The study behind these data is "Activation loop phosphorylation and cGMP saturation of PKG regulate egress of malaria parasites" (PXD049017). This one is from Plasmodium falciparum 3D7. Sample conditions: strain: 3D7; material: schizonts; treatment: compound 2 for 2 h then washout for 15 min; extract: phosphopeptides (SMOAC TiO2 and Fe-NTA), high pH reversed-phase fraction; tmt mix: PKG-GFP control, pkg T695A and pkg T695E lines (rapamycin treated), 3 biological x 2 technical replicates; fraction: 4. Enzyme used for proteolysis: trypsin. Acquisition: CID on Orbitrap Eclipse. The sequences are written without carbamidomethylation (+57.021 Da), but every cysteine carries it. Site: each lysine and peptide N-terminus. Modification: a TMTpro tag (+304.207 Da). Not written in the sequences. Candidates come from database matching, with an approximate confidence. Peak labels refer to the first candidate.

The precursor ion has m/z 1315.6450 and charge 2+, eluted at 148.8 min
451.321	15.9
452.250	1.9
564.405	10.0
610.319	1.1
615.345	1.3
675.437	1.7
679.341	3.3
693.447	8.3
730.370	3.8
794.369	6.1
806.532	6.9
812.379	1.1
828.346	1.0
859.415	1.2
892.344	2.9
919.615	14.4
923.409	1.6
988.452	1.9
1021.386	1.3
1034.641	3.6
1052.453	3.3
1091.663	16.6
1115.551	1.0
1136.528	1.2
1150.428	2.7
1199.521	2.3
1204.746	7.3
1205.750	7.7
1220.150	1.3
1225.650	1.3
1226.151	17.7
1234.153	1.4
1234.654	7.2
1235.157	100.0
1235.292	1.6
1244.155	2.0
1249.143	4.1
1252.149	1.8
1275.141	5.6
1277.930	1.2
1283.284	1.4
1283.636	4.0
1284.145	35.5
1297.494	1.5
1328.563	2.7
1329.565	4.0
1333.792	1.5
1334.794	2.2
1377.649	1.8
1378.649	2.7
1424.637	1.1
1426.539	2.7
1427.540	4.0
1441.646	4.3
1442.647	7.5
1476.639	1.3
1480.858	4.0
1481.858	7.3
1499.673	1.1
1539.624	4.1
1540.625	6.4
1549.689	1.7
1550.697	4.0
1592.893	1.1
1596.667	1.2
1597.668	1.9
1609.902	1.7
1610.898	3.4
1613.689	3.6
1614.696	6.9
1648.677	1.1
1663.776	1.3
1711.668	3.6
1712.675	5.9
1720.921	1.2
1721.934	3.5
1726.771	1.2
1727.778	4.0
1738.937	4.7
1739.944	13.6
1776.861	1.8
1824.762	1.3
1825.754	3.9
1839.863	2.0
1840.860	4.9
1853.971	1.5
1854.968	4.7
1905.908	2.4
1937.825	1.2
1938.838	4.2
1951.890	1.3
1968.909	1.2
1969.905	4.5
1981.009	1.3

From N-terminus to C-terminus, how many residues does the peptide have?
Length: 17 residues.

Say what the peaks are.
451.321 (y1+ +K), 564.405 (y2+ +I), 693.447 (y3+ +E), 806.532 (y4+ +L), 919.615 (y5+ +I), 1034.641 (y6+ +D), 1091.663 (y7+ +G), 1204.746 (y8+ +I), 1333.792 (y9+ +E), 1480.858 (y10+ +F), 1609.902 (y11+ +E), 1738.937 (y12+ +E), 1853.971 (y13+ +D), 452.250 (b1+ +M(ox)), 610.319 (b3+ +TG), 892.344 (b5+ +S(ph)D), 1021.386 (b6+ +E), 1150.428 (b7+ +E), 1297.494 (b8+ +F), 1426.539 (b9+ +E), 1539.624 (b10+ +I), 1711.668 (b12+ +GD), 1824.762 (b13+ +I), 1937.825 (b14+ +L), 675.437 (y3-H2O+), 1720.921 (y12-H2O+), 679.341 (b4-H3PO4+), 794.369 (b5-H3PO4+), 828.346 (b5-CH4SO+), 923.409 (b6-H3PO4+), 1052.453 (b7-H3PO4+), 1199.521 (b8-H3PO4+), 1328.563 (b9-H3PO4+), 1441.646 (b10-H3PO4+), 1613.689 (b12-H3PO4+), 1726.771 (b13-H3PO4+), 1839.863 (b14-H3PO4+), 1968.909 (b15-H3PO4+), 1283.636 (parent-CH4SO++), 1205.750 (y8+ 13C), 1329.565 (b9-H3PO4+ 13C), 1334.794 (y9+ 13C), 1427.540 (b9+ 13C), 1442.647 (b10-H3PO4+ 13C), 1540.625 (b10+ 13C), 1614.696 (b12-H3PO4+ 13C), 1712.675 (b12+ 13C)

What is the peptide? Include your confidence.
M(ox)TGS(ph)DEEFEIGDILEIK
Reliability: 90%
Next best: M(ox)T(ph)GSDEEFEIGDILEIK, 5%
The site of the modification is ambiguous.

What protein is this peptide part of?
Heterochromatin protein 1 (PF3D7_1220900, Q8I5K4), residues 1 to 17.

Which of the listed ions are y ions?
y1, y2, y3, y4, y5, y6, y7, y8, y9, y10, y11, y12 and y13.